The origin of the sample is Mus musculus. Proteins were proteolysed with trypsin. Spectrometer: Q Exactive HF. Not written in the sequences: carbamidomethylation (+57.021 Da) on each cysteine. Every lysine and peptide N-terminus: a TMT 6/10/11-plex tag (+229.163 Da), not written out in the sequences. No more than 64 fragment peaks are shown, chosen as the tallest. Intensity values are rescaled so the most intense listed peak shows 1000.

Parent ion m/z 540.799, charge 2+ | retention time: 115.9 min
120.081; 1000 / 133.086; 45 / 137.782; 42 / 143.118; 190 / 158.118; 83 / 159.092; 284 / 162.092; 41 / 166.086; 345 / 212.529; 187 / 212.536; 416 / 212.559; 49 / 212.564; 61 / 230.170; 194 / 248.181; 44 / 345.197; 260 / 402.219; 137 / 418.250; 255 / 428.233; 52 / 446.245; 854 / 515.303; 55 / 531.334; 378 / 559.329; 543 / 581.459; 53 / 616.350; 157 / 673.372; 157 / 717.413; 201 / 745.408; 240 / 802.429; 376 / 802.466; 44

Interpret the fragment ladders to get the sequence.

The precursor sits at m/z 540.799 with charge 2+, so the neutral mass is 1079.583 Da.

b ions: N-terminus first, starting mass one proton (1.007):
b1 345.197: +344.190 = D with the terminal +229.16
b2 446.245: +101.048 = T
b3 559.329: +113.084 = L/I
b4 745.408: +186.079 = W
b5 802.429: +57.021 = G
From: last b ion; to: whole peptide (MH+ - H2O); difference: 260.15 = a gap that may be F + L/I (this step gives no order)

These singly charged ions give only part of the sequence: DTLWG<gap 260.15>. Any L could be I.

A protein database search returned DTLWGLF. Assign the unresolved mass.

260.15: LF, 260.152 by calculation
Peptide mass: 1079.585 Da (calculated).

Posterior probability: 99%
Fragment ions: {"120.081": "Imm-F", "159.092": "Imm-W", "166.086": "y1", "230.170": "intact tag", "345.197": "b1", "418.250": "a2", "428.233": "b2-18", "446.245": "b2", "531.334": "a3", "559.329": "b3", "717.413": "a4", "745.408": "b4", "802.429": "b5"}